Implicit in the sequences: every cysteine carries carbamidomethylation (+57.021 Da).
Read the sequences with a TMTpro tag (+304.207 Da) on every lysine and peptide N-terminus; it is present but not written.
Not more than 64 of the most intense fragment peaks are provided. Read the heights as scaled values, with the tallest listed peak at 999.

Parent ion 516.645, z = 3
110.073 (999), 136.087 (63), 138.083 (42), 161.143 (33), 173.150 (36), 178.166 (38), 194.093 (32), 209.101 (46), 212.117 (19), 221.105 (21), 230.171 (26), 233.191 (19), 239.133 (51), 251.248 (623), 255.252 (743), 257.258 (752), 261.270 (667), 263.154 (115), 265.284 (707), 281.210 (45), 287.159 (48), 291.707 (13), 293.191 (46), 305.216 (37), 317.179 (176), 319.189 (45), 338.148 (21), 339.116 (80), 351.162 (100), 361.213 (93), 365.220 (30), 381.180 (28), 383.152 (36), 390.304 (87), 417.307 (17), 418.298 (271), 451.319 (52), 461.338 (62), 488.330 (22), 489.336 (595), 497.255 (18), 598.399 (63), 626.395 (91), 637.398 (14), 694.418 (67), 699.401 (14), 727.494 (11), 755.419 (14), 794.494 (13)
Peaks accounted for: 110.073 = imm. H; 489.336 = b2; 418.298 = b1; 626.395 = b3; 390.304 = a1; 694.418 = y3; 598.399 = a3; 461.338 = a2; 451.319 = y1; 305.216 = cleaved tag; 338.148 = internal-AHE; 637.398 = y2
Leading candidate: LAHEVGWK
Match confidence: very high
Modified residues: only the fixed ones
Molecular formula: C60[13C]14H116N14[15N]4O17
Monoisotopic mass: 1546.9117 Da
Cleavages seen: 6 of 7
Residues the ladder does not order: E4-V5

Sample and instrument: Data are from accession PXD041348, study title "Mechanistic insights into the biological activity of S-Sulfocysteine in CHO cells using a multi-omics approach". The analysed material came from Cricetulus griseus. Conditions of this sample: run type: fraction series; strain: CHO-K1 GS; material: cells; extract: tryptic peptides, high pH reversed-phase fraction; fraction: fraction 3. Enzymatic digestion was performed using trypsin. Run on timsTOF Pro.